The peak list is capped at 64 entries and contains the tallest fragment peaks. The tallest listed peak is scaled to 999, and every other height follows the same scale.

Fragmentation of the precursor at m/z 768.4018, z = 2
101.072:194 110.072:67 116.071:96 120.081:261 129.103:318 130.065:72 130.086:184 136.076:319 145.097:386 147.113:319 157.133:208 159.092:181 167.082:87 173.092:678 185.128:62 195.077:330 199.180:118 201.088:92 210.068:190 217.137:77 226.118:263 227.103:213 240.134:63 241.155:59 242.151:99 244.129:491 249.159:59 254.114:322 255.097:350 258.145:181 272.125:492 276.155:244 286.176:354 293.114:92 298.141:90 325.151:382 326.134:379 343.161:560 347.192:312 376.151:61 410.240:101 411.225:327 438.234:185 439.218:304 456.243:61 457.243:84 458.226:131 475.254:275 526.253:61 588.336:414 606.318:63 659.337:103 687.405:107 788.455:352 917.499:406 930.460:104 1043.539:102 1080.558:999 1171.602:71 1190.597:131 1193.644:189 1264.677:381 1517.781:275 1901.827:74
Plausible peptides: {"QE[Methyl]AIYETVLQAEK": "90%"}
Modifications: methylation on E2
Molecular formula: C68H110N16O24
Calculated monoisotopic mass: 1534.7879 Da
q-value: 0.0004
Protein match: Putative dipeptidase YkvY (ykvY, O31689)
Taxon: Bacillus subtilis
Neutral mass: 1534.789 Da
Order not fixed by the main ion series: Q1-E2
Peak annotations: y9 1080.558; int AE-CO 173.092; b3 343.161; b2 272.125; a2 244.129; y5 588.336; y8 917.499; b3-H2O 325.151; y11 1264.677; b3-NH3 326.134; y7 788.455; b2-NH3 255.097; b2-H2O 254.114; y1 147.113; Imm-Y 136.076; y1-H2O 129.103; y3 347.192; b4-NH3 439.218; y4 475.254; y2 276.155; int AI-CO 157.133; a1 101.072; y10 1193.644; b4-H2O 438.234; y1-NH3 130.086; y2-H2O 258.145; y4-NH3 458.226; y6 687.405; b8-H2O 930.460; b9-H2O 1043.539; int LQ 242.151; int AE 201.088; int YE 293.114; y4-H2O 457.243; b10-H2O 1171.602; int AI 185.128; b4 456.243

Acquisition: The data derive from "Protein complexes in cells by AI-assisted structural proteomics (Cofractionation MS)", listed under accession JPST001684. Species: Bacillus subtilis subsp. subtilis str. 168. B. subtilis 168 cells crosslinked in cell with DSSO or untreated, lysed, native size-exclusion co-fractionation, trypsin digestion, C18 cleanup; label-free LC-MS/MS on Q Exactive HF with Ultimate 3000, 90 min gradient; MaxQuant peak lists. Sample conditions: strain: 168. Digestion: trypsin.